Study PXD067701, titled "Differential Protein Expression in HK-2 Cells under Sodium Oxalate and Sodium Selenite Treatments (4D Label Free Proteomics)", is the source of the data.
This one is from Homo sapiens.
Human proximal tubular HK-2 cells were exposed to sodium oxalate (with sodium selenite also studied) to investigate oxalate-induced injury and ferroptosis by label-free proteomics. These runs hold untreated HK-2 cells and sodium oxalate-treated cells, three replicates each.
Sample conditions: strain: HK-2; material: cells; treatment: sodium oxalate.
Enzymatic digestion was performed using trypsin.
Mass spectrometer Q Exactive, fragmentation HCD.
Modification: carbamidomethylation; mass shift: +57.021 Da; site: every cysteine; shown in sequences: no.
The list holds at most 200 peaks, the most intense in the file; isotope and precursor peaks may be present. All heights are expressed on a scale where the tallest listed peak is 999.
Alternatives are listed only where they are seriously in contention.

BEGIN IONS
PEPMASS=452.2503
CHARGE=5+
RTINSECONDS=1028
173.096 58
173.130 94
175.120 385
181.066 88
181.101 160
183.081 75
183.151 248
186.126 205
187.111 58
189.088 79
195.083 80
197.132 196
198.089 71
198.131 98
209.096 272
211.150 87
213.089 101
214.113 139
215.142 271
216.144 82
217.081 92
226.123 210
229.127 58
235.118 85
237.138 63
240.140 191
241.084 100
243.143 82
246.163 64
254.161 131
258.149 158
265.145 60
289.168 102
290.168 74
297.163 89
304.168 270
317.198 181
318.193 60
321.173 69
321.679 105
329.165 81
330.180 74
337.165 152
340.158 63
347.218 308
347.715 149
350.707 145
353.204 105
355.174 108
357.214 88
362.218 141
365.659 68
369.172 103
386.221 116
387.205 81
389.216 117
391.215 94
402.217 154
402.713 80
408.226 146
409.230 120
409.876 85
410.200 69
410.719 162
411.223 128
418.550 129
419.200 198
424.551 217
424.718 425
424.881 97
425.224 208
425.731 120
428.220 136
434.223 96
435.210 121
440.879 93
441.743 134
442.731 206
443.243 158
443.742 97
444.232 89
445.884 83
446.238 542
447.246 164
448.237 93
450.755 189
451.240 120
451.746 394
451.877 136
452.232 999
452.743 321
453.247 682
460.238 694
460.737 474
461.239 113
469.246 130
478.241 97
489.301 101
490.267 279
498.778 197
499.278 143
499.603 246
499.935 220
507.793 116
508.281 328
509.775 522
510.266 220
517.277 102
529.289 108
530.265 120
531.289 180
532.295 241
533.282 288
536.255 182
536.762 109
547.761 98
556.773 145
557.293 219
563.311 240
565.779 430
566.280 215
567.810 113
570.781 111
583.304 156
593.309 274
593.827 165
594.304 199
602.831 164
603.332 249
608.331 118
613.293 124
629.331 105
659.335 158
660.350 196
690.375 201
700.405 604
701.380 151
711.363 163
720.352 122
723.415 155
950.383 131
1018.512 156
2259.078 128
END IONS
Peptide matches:
1. AQHVFQHAVPQEGKPITNQK: 90%
Modifications: none | Formula: C100H157N31O29 | Theoretical neutral mass: 2256.1763 Da | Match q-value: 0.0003 | Protein's organism: Homo sapiens | Precursor neutral mass: 2256.215 Da | Order not fixed by the main ion series: A1-H3, V4-F5, P10-Q11, E12-K14, P15-I16, N18-K20
Fragment assignments:
ion	m/z
b2-NH3	183.081
y2-NH3	258.149
b3	337.165
y6²⁺	350.707
y3	389.216
b7²⁺	424.718
b8²⁺	460.238
b8²⁺ 13C	460.737
b8²⁺ 13C2	461.239
y4	490.267
y9-H2O²⁺	498.778
y9-H2O²⁺ 13C	499.278
y9²⁺	507.793
b9²⁺	509.775
y10-NH3²⁺	563.311
b5	583.304
y6	700.405
b6	711.363